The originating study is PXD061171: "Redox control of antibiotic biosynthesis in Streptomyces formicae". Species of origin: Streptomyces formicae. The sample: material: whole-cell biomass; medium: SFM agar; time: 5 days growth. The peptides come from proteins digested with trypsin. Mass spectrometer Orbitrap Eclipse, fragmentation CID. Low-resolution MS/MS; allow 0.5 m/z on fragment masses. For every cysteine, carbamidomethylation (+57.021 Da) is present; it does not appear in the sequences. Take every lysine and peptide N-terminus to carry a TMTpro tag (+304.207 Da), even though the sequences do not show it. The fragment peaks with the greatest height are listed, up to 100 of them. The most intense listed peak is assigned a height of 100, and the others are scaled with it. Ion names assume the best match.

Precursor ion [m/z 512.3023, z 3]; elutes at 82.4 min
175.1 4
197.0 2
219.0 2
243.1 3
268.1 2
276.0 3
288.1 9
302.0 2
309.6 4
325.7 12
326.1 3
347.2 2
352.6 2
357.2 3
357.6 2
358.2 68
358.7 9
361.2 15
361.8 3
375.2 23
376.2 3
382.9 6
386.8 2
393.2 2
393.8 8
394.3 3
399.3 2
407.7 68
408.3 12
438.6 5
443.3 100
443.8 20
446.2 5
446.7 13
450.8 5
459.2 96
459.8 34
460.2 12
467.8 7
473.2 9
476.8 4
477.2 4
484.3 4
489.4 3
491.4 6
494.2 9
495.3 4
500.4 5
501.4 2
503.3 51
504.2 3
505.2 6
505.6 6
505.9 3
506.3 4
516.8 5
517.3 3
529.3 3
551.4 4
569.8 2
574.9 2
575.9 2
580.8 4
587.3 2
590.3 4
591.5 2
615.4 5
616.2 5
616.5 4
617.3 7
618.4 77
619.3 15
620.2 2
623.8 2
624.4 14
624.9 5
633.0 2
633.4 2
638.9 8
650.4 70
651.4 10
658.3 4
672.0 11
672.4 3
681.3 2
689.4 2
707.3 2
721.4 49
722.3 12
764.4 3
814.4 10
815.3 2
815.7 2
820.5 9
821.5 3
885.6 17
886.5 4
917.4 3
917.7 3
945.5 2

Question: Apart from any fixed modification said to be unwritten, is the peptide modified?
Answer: No modification to report.

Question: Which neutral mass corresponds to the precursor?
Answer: First m/z − 1.00728, then × 3: 1533.885 Da.

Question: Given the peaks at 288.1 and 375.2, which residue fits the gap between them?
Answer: The match is serine (S): gap 87.1, residue mass 87.0.

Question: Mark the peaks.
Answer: y1+ 175.1, y2+ 288.1, y3+ 375.2, y4+ 503.3, y5+ 650.4, y5++ 325.7, y6+ 721.4, y6++ 361.2, y7+ 820.5, y8++ 459.2, b2+ 505.2, b3+ 618.4, b5+ 814.4, b5++ 407.7, b6+ 885.6, b6++ 443.3, b9++ 624.4, y3-H2O+ 357.2, b10-H2O++ 672.0, y3-NH3+ or b4++ 358.2, y4+ iso1 504.2, b3+ iso1 619.3, y5+ iso1 651.4, y6+ iso1 722.3, b5+ iso1 815.3, y7+ iso1 821.5, b6+ iso1 886.5

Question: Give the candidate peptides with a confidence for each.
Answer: AELPVAFQSLR - near certain

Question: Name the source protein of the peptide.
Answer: Urease accessory protein UreG (ureG, A0A291Q0X2), residues 194 to 204.